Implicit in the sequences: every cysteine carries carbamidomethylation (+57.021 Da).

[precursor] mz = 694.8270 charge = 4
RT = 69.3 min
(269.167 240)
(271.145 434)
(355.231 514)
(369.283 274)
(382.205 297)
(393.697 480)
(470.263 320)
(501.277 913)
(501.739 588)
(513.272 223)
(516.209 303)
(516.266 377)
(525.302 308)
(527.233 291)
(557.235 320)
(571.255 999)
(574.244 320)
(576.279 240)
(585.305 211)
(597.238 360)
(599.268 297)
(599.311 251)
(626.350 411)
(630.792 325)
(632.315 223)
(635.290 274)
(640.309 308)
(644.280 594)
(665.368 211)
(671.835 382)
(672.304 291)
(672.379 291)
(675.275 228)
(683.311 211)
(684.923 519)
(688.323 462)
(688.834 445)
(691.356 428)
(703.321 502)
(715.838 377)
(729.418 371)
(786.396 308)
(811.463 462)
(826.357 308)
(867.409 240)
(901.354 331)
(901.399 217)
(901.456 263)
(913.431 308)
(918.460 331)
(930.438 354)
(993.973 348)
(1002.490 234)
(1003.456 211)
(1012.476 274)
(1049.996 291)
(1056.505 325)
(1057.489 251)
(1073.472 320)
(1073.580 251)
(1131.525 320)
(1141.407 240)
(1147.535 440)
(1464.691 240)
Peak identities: 501.277: y4, 632.315: y5, 786.396: y7, 393.697: y7^2+, 501.739: y9^2+, 1002.490: y19^2+, 644.280: y12-17^2+, 993.973: y19-17^2+, 1057.489: y20-18^2+, 557.235: b6-17
Possible identities:
1) NMVTGAAQMDGAILVCAATDGPMPQTR | 60%
2) other | 40%
Measured neutral mass: 2775.279 Da

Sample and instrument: Taxonomy: Chryseobacterium nematophagum. The sample: material: culture supernatant (secreted proteins); time: overnight culture; extract: TCA precipitation. The sample was digested using trypsin. The experiment used timsTOF HT as its mass spectrometer.